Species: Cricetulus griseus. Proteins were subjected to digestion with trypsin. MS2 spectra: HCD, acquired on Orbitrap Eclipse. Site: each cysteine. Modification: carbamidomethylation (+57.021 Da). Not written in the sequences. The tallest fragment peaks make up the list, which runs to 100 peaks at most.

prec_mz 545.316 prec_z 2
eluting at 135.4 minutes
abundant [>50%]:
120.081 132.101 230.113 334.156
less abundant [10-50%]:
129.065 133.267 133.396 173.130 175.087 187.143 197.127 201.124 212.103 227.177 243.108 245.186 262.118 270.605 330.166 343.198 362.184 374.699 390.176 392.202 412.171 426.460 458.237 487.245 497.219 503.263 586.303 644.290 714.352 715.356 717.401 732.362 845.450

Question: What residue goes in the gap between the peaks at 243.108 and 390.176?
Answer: The spacing of 147.068 matches phenylalanine (F), whose residue mass is 147.068.

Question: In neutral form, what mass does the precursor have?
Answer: M = (m/z − 1.00728) × 2 = 1088.617 Da.

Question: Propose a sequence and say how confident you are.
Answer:
- GANFITQILL	confident, 99%

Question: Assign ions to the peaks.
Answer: 120.081 imm F | 129.065 b2 | 132.101 y1 | 243.108 b3 | 245.186 y2 | 343.198 int. ITQ | 362.184 a4 | 390.176 b4 | 503.263 b5 | 714.352 b7-H2O | 732.362 b7 | 845.450 b8

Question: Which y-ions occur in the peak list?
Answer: y1 and y2.

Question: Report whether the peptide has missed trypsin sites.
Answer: No.

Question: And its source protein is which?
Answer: Dolichol-phosphate mannosyltransferase subunit 1 (DPM1, Q9WU83), residues 173 to 182 (shared; other genes: 2).

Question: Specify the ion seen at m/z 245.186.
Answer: Ion: y2. m/z: 245.186. Corresponds to the last 2 residues (LL), charge 1+.